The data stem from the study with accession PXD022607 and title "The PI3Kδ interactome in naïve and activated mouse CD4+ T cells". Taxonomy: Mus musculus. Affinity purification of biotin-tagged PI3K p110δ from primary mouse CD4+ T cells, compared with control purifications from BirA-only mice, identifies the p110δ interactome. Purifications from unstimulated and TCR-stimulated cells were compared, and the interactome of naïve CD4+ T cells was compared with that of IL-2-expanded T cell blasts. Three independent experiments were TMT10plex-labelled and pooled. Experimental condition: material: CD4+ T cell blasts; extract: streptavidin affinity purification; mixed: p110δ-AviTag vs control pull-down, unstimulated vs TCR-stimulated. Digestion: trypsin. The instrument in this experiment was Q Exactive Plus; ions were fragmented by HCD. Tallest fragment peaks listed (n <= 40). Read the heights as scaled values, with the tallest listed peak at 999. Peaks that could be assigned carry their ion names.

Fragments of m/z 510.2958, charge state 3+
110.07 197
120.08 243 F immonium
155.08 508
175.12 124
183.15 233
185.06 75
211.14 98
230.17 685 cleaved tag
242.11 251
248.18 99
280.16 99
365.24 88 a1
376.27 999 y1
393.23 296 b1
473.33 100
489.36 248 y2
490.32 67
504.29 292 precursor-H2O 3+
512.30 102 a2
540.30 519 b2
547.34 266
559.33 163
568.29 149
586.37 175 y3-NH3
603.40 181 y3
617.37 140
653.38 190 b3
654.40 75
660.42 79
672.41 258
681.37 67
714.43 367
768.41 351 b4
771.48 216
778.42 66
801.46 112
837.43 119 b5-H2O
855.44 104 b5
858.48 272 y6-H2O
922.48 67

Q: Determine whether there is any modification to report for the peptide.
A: Yes. Modification entry: a TMT 6/10/11-plex tag on the N-terminus and a TMT 6/10/11-plex tag on K9.

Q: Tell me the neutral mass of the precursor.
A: Multiplying (m/z − 1.00728) by 3 gives a neutral mass of 1527.866 Da.

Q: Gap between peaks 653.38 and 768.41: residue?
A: Observed 115.03, residue mass 115.03, matched to aspartate (D).

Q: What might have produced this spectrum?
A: (tmt)-YFIDSANLK(tmt), probability 0.99

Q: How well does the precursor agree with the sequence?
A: Calc. m/z 510.2974, error -3.1 ppm.

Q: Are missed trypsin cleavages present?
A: No, none.

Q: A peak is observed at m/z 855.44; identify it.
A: m/z 855.44, ion b5, the first 5 residues (YFIDS), charge 1+.

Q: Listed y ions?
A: y1, y2 and y3.